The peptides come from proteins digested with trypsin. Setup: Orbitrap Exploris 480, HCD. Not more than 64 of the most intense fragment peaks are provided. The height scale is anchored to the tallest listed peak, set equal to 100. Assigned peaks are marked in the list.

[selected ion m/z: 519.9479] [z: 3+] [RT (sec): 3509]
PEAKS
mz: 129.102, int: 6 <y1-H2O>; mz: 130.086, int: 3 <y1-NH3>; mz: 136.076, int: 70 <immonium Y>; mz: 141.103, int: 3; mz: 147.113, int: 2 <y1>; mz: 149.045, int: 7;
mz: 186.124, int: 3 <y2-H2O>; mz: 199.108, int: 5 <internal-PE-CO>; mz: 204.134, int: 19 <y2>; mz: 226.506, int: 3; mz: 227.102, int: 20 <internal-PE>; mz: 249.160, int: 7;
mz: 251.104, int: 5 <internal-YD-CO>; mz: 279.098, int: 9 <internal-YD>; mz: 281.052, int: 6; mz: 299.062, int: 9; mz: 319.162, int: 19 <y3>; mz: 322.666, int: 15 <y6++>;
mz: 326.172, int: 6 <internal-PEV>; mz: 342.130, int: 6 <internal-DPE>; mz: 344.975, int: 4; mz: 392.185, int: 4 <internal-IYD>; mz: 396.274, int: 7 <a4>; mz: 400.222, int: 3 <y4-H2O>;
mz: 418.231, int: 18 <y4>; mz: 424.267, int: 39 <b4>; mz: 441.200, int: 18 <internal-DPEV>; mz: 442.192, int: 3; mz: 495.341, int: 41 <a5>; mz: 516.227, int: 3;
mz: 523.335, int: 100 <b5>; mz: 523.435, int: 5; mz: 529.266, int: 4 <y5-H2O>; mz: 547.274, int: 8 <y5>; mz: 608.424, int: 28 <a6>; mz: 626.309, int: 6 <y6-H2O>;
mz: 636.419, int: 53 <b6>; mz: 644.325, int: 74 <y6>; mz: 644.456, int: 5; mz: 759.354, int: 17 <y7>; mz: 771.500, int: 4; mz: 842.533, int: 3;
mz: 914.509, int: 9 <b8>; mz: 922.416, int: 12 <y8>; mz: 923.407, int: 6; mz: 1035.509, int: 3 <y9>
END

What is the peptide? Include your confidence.
RGPLVIYDPEVDGK
Conf.: 99%

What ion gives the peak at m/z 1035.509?
The annotation at m/z 1035.509 is y9, which stands for the last 9 residues (IYDPEVDGK), charge 1+.

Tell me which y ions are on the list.
y1, y2, y3, y4, y5, y6, y7, y8 and y9.

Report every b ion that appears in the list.
b4, b5, b6 and b8.